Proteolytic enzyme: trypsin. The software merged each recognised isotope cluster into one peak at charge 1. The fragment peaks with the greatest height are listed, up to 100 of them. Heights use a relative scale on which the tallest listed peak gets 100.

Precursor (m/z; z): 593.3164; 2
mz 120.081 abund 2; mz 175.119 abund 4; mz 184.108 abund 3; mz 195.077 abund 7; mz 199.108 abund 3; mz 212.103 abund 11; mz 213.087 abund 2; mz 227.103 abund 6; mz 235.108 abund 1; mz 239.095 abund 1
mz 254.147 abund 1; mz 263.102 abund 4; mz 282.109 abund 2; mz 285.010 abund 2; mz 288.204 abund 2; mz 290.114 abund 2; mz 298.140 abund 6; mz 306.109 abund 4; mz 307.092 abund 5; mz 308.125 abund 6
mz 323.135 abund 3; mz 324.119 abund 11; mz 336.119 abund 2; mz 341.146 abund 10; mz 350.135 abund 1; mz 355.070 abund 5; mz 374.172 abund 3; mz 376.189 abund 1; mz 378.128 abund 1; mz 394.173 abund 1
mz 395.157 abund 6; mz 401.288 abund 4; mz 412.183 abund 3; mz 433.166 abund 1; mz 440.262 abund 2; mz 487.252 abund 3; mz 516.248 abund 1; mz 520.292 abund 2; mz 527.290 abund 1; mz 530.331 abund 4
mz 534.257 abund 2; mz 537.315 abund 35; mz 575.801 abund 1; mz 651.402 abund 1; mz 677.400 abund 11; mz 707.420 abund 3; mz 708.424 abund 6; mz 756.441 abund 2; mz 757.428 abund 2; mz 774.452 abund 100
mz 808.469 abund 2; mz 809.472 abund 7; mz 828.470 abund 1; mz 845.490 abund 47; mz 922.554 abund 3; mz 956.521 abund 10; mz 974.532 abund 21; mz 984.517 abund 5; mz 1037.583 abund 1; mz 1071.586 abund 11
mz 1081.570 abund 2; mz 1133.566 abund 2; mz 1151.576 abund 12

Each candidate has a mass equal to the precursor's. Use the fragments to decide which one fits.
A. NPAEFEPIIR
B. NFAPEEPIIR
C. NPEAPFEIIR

The answer is C. A count of matched b and y ions gives 8 for A, 4 for B and 12 for C.

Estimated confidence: 0.99
Peaks accounted for:
774.452,y6
845.490,y7
974.532,y8
677.400,y5
1071.586,y9
324.119,b3-NH3
212.103,b2
341.146,b3
956.521,y8-H2O
195.077,b2-NH3
298.140,internal PEA
227.103,internal PE
395.157,b4-NH3
530.331,y4
401.288,y3
175.119,y1
412.183,b4
199.108,internal PE-CO
184.108,a2
487.252,internal PFEI
323.135,b3-H2O
374.172,internal PFE
756.441,y6-H2O
757.428,y6-NH3
288.204,y2
120.081,imm. F
828.470,y7-NH3
394.173,b4-H2O
527.290,y9-H2O 2+